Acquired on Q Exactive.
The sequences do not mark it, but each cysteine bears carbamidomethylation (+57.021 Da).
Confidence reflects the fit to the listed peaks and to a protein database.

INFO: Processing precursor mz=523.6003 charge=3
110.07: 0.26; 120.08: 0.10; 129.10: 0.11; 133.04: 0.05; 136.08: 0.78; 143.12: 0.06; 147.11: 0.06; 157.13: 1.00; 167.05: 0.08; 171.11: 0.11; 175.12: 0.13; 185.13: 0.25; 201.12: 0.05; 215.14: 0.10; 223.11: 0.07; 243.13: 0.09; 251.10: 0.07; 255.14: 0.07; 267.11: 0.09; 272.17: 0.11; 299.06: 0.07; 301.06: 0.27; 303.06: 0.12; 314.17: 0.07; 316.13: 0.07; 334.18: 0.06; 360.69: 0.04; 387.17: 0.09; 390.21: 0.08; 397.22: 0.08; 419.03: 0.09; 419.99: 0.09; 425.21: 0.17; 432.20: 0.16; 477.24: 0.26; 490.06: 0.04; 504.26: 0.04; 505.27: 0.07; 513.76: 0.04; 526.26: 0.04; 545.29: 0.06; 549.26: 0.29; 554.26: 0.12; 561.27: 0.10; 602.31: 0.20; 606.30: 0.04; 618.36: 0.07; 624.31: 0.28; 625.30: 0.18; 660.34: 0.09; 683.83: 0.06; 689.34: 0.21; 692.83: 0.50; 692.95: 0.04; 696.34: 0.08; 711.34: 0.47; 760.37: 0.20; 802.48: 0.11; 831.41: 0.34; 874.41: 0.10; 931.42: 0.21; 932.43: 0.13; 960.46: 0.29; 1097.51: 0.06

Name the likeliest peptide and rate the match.
  ALSSLHEAASGLCPR, 99%

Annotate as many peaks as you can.
imm(H): 110.07
imm(C(cam)): 133.04
int. GL-CO: 143.12
a2: 157.13
int. GL: 171.11
y1: 175.12
b2: 185.13
int. LS: 201.12
y2-NH3: 255.14
int. HE: 267.11
y2: 272.17
b7-H2O(2+): 360.69
int. SSLH: 425.21
y3: 432.20
y4: 545.29
y10(2+): 549.26
y5: 602.31
y13-H2O(2+): 683.83
y6: 689.34
y13(2+): 692.83
y7: 760.37
y8: 831.41
y9: 960.46
y10: 1097.51

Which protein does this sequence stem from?
Fanconi anemia group G protein (FANCG, O15287), residues 228 to 242.

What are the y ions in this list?
y1, y2, y3, y4, y5, y6, y7, y8, y9, y10 and y13.

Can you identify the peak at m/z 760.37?
m/z 760.37 is due to y7, that is, the last 7 residues (ASGLCPR), charge 1+.